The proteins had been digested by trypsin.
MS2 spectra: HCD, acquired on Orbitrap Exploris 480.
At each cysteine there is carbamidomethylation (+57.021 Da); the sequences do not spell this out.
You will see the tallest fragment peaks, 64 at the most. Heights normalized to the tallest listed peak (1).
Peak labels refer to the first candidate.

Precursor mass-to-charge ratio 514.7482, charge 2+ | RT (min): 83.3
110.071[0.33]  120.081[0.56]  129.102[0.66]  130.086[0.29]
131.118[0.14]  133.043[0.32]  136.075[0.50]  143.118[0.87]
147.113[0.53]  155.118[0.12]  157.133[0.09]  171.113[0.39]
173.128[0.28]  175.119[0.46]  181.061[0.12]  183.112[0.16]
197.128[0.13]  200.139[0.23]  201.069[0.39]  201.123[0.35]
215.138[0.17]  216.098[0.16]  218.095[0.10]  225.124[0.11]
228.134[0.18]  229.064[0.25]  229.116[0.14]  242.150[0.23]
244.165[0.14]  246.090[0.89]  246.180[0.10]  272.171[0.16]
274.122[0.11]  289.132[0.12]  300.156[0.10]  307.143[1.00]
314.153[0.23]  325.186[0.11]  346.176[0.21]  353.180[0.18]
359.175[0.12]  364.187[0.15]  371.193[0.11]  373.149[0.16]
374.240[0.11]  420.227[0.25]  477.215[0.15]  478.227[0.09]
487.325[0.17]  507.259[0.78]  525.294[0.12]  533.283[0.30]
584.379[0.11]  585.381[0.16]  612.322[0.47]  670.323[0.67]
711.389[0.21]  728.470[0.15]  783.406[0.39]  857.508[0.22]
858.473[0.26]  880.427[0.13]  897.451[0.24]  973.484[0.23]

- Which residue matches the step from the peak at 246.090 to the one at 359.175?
  The two peaks differ by 113.085; this matches leucine or isoleucine (L/I), residue mass 113.084.

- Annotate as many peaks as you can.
  147.113,y1+ +K
307.143,y2+ +C
420.227,y3+ +L
507.259,y4+ +S
670.323,y5+ +Y
783.406,y6+ +L
897.451,y7+ +N
246.090,b2+ +MN
359.175,b3+ +L
129.102,y1-H2O+
130.086,y1-NH3+
289.132,y2-H2O+
880.427,y7-NH3+
229.064,b2-NH3+
218.095,a2+
346.176,int(LYS-H2O)
364.187,int(LYS)
478.227,int(NLYS)
133.043,imm(C(cam))
136.075,imm(Y)

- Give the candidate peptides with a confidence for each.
  - MNLYSLCK | 0.99
Further peaks fit a co-eluting peptide: AVELQLQVK (2+, m/z 514.31): b2+ 171.113, y2+ 246.180, b3+ 300.156, y3+ 374.240, y4+ 487.325, y6+ 728.470, y7+ 857.508